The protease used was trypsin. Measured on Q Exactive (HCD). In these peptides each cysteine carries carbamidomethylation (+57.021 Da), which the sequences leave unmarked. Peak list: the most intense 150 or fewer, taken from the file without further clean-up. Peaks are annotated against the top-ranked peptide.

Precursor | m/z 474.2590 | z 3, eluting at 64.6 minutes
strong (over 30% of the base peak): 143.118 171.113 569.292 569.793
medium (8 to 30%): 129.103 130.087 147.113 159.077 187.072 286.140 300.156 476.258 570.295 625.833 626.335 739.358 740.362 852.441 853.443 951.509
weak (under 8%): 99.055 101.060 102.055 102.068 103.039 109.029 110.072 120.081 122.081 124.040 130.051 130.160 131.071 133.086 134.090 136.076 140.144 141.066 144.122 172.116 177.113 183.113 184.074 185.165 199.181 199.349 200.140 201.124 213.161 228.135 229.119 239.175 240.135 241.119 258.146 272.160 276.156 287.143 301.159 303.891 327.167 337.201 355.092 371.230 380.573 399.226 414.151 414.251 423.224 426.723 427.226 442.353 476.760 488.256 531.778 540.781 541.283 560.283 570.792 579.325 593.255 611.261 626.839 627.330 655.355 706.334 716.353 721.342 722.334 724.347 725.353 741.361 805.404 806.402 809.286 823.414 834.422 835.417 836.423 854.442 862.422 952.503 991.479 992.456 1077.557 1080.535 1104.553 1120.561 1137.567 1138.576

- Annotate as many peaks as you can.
  - 102.055: imm E
- 120.081: imm F
- 129.103: y1-H2O
- 130.087: y1-NH3
- 143.118: a2
- 144.122: a2 M+1
- 147.113: y1
- 159.077: internal-GE-CO
- 171.113: b2
- 172.116: b2 M+1
- 185.165: internal-VI-CO
- 187.072: internal-GE
- 201.124: internal-EV-CO
- 213.161: internal-VI
- 229.119: internal-EV
- 258.146: y2-H2O
- 276.156: y2
- 286.140: internal-GEV
- 287.143: internal-GEV M+1
- 300.156: internal-IGE
- 301.159: internal-IGE M+1
- 399.226: internal-IGEV
- 423.224: y3
- 426.723: y6^2+
- 427.226: y6^2+ M+1
- 476.258: y7^2+
- 476.760: y7^2+ M+1
- 531.778: y8-H2O^2+
- 540.781: y8^2+
- 541.283: y8^2+ M+1
- 560.283: y9-H2O^2+
- 569.292: y9^2+
- 569.793: y9^2+ M+1
- 570.295: y9^2+ M+2
- 570.792: y9^2+ M+3
- 579.325: y4
- 593.255: internal-CRFE
- 625.833: y10^2+
- 626.335: y10^2+ M+1
- 626.839: y10^2+ M+2
- 721.342: y5-H2O
- 722.334: y5-NH3
- 739.358: y5
- 740.362: y5 M+1
- 741.361: y5 M+2
- 834.422: y6-H2O
- 835.417: y6-NH3
- 836.423: y6-NH3 M+1
- 852.441: y6
- 853.443: y6 M+1
- 854.442: y6 M+2
- 951.509: y7
- 1137.567: y9
- 1138.576: y9 M+1

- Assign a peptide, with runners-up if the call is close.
  GLIGEVICRFEK, 99%